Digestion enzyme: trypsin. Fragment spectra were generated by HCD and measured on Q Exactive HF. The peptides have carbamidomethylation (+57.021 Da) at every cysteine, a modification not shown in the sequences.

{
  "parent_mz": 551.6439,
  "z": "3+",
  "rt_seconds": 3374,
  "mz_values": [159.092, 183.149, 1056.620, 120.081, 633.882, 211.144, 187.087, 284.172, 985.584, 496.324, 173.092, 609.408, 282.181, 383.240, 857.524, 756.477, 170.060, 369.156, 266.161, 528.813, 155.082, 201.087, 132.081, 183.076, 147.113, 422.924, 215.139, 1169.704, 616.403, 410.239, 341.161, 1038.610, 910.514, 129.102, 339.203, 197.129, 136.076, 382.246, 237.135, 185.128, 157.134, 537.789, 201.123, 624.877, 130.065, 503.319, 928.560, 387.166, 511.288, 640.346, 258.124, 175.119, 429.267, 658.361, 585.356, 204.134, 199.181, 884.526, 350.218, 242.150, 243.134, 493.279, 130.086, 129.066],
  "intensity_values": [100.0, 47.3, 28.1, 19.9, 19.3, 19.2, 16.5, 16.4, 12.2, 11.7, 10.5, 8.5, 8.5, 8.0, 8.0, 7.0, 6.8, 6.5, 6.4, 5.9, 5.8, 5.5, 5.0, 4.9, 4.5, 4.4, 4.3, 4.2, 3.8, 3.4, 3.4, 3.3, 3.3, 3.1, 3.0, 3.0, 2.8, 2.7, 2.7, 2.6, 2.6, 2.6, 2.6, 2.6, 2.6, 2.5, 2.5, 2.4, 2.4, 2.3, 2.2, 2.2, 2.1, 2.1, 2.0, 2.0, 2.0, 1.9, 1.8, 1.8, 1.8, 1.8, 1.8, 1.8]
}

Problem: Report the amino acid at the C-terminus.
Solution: Lysine, symbol K.

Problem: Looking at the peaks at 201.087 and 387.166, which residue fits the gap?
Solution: gap=186.079; residue=tryptophan (W); residue mass=186.079

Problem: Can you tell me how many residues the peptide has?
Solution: 15 residues in total.

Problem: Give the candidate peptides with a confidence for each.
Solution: EAWPIAGATFILVHK
P(correct): 99%

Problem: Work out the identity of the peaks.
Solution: 159.092 [immonium W] | 183.149 [internal-PI-CO] | 1056.620 [y10+] | 120.081 [immonium F] | 633.882 [y12++] | 211.144 [internal-PI] | 284.172 [y2+] | 985.584 [y9+] | 496.324 [y4+] | 173.092 [a2+] | 609.408 [y5+] | 282.181 [internal-PIA] | 383.240 [y3+] | 857.524 [y7+] | 756.477 [y6+] | 369.156 [b3-H2O+] | 266.161 [y2-H2O+] | 528.813 [y10++] | 201.087 [b2+] | 183.076 [b2-H2O+] | 147.113 [y1+] | 422.924 [y12+++] | 1169.704 [y11+] | 410.239 [internal-PIAGA] | 1038.610 [y10-H2O+] | 129.102 [y1-H2O+] | 339.203 [internal-PIAG] | 237.135 [internal-VH] | 185.128 [internal-IA] | 157.134 [internal-IA-CO] | 624.877 [y12-H2O++] | 928.560 [y8+] | 387.166 [b3+] | 511.288 [internal-PIAGAT] | 258.124 [internal-AW] | 429.267 [y7++] | 585.356 [y11++] | 350.218 [internal-LVH] | 242.150 [internal-IAG] | 130.086 [y1-NH3+] | 129.066 [internal-AG]